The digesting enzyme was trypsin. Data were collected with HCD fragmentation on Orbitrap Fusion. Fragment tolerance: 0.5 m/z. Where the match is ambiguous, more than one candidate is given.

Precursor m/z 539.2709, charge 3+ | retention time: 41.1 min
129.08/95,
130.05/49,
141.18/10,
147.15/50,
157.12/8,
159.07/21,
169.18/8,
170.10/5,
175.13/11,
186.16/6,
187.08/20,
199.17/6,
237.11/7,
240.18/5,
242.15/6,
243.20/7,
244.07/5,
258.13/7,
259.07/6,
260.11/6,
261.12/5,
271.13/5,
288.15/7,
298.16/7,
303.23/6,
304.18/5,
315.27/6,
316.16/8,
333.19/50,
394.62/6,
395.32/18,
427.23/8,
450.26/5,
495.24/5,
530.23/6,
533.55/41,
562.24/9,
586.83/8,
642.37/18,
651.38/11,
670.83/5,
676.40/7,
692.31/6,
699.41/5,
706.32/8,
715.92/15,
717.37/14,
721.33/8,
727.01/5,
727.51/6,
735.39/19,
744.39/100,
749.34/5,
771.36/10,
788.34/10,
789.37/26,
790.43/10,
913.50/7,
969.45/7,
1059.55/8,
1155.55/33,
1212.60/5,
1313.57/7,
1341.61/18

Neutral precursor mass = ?
That works out to 1614.791 Da: (m/z − 1.00728) × 3.

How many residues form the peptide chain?
The peptide is 14 residues long.

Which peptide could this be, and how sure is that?
KGEELWRPTADGEK (confidence 0.99)

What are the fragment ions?
m/z 129.08: y1-H2O
m/z 147.15: y1
m/z 159.07: imm W
m/z 169.18: b2-NH3
m/z 186.16: b2
m/z 258.13: y2-H2O
m/z 298.16: b3-NH3
m/z 316.16: y3-NH3
m/z 333.19: y3
m/z 427.23: b4-NH3
m/z 450.26: b7 2+
m/z 530.23: y9 2+
m/z 533.55: precursor-H2O 3+
m/z 586.83: y10 2+
m/z 642.37: b11 2+ or y11-H2O 2+
m/z 651.38: y11 2+
m/z 670.83: b12 2+
m/z 699.41: y7-H2O
m/z 715.92: y12 2+
m/z 717.37: y7
m/z 735.39: b13 2+ or y13-H2O 2+
m/z 744.39: y13 2+
m/z 1059.55: y9

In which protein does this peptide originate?
Calreticulin (AB1Y20_008697, A0AB34IS83), residues 343 to 356.